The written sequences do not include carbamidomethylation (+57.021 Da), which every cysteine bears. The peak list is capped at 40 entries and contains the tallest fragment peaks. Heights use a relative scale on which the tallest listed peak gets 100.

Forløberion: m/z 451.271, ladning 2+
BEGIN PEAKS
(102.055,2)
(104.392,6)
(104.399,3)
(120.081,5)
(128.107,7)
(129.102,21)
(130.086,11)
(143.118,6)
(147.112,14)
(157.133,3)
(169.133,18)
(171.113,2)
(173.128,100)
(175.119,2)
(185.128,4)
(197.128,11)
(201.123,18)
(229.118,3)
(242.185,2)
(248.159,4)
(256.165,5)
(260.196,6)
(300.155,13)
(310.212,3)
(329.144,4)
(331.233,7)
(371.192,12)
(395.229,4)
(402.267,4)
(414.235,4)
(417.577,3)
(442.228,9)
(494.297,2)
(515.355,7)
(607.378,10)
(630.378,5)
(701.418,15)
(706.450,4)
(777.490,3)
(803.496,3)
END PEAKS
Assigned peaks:
129.102  y1-H2O
130.086  y1-NH3
147.112  y1
157.133  int. LA-CO
173.128  a2
185.128  int. LA
201.123  b2
229.118  int. DI
242.185  y2-H2O
256.165  int. IAA
260.196  y2
300.155  int. LAD
331.233  y3
371.192  int. ADIA
402.267  y4
515.355  y5
630.378  y6
701.418  y7
Possible peptides:
1. SLADIAALK [0.99]
Chemical formula: C40H72N10O13; Monoisotopic mass: 900.5280 Da; Explained intensity: 69%; Cleavages seen: 7 of 8; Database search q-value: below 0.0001; Protein: Tyrosine--tRNA ligase (tyrS, Q7WFD0); Protein positions: 279-287; Protein's organism: Bordetella bronchiseptica

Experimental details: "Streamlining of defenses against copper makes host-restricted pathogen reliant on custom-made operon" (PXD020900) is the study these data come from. The sample is from Bordetella bronchiseptica. Experimental condition: material: cells; medium: Stainer-Scholte medium. The proteins were cleaved with trypsin. MS/MS acquired on Q Exactive.